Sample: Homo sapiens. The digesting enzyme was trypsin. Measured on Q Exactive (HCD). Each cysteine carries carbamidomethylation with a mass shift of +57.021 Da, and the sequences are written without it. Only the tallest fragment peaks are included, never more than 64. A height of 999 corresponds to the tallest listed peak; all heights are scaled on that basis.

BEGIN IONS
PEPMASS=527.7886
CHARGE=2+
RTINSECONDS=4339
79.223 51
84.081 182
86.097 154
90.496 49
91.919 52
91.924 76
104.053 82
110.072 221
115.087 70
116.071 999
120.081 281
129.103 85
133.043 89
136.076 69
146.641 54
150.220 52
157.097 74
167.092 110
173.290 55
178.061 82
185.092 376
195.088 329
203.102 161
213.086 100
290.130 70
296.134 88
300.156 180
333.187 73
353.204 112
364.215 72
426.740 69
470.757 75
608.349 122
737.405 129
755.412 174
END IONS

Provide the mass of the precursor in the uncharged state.
Neutral mass = 2 × (m/z − 1.00728) = 1053.563 Da.

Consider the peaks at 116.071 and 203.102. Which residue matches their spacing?
The gap equals 87.031 and corresponds to serine (S), which has a residue mass of 87.032.

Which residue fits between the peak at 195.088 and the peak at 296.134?
The gap comes to 101.046. The residue that fits is threonine (T), residue mass 101.048.

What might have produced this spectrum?
GHTKLAFPSP, 0.99

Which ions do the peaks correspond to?
116.071 (y1), 203.102 (y2), 300.156 (y3), 195.088 (b2), 296.134 (b3), 608.349 (b6), 755.412 (b7), 426.740 (b8^2+), 185.092 (y2-H2O), 737.405 (b7-H2O), 167.092 (a2), 84.081 (Imm-K-NH3), 86.097 (Imm-L/I), 110.072 (Imm-H), 120.081 (Imm-F)

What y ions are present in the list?
y1, y2 and y3.